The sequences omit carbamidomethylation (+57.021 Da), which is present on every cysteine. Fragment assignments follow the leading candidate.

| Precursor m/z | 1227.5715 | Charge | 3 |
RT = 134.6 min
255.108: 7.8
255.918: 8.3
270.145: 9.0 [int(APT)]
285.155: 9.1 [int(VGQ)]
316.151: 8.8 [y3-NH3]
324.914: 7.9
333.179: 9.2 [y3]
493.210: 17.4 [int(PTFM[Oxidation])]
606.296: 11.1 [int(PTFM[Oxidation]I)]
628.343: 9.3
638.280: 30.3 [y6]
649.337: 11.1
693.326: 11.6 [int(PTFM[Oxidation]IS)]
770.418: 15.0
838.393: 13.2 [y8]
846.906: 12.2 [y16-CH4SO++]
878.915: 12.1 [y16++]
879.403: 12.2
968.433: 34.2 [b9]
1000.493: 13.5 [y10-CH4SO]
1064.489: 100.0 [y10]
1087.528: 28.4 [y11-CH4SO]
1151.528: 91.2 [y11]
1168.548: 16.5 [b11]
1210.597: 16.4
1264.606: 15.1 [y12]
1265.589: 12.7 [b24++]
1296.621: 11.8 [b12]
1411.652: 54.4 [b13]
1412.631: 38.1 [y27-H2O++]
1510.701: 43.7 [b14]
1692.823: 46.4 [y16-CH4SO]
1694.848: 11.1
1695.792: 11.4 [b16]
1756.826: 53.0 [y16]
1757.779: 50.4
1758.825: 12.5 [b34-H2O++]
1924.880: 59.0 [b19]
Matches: {"GISEDSHLESLQDVGQSAAPTFM[Oxidation]ISPETVTGM[Oxidation]GEK": "probable"}
Elemental formula: C154H246N40O60S2
Precursor mass error: +1.6 ppm
Explained intensity: 84%

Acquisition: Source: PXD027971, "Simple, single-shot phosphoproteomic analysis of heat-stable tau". Organisms in this study: Macaca mulatta and Rattus norvegicus. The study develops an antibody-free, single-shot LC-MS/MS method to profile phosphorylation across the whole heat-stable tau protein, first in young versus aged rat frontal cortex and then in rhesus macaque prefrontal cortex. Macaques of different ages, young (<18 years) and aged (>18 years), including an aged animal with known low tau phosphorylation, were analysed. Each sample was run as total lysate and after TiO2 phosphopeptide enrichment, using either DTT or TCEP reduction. The sample: material: dorsolateral prefrontal cortex; time: 15.5 years of age; age group: young; extract: heat-stable fraction, total lysate (unenriched). Proteins were cut into peptides with trypsin. The instrument in this experiment was Q Exactive.